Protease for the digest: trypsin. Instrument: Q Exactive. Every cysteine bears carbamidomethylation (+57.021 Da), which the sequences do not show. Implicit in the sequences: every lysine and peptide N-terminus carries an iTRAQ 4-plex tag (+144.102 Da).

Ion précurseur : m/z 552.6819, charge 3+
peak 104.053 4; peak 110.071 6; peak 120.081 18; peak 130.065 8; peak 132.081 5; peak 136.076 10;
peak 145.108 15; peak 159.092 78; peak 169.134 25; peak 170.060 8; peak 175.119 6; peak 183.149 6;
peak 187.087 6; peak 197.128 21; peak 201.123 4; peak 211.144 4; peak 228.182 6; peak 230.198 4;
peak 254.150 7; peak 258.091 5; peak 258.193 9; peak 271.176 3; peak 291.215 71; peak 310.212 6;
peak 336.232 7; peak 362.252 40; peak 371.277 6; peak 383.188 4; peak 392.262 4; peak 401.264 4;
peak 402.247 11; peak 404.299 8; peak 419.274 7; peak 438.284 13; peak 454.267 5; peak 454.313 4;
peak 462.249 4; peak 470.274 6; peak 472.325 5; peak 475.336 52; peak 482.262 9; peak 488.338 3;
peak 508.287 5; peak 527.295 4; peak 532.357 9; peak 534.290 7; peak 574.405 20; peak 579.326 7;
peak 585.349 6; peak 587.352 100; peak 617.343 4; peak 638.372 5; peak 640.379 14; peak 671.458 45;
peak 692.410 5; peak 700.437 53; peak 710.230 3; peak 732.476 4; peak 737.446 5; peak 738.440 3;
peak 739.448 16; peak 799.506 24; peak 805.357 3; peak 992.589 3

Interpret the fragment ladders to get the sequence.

The precursor's neutral mass is 1655.024 Da, given m/z 552.6819 and charge 3+.

Take water plus a proton (19.018) as the start and read the y series from the C-terminus:
y1 291.215: +272.197 = K(+144.10)
y2 362.252: +71.037 = A
y3 475.336: +113.084 = L/I
y4 574.405: +99.069 = V
y5 671.458: +97.053 = P
The gap from the last y ion to the whole peptide (MH+) is 984.57, which corresponds to a gap that this step does not resolve

b series, reading in from the N-terminus, initial value a proton (1.007):
b1 258.193: +257.186 = L/I with the terminal +144.10
b2 371.277: +113.084 = L/I
b3 472.325: +101.048 = T
b4 587.352: +115.027 = D
b5 700.437: +113.085 = L/I
b6 799.506: +99.069 = V

The complement of y 671.458 lies 186.07 from b 799.506: W

The spectrum matches ILTDIVWPVIAK, whose calculated mass is 1655.027 Da. Caveat: nothing in these steps tells L from I.

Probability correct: 99%
Assignments:
mz,ion
145.108,intact tag
159.092,Imm-W
169.134,internal PV-28
197.128,internal PV
230.198,a1
258.193,b1
291.215,y1
310.212,internal PVI
336.232,y5^2
362.252,y2
371.277,b2
454.313,b3-18
472.325,b3
475.336,y3
574.405,y4
587.352,b4
671.458,y5
700.437,b5
799.506,b6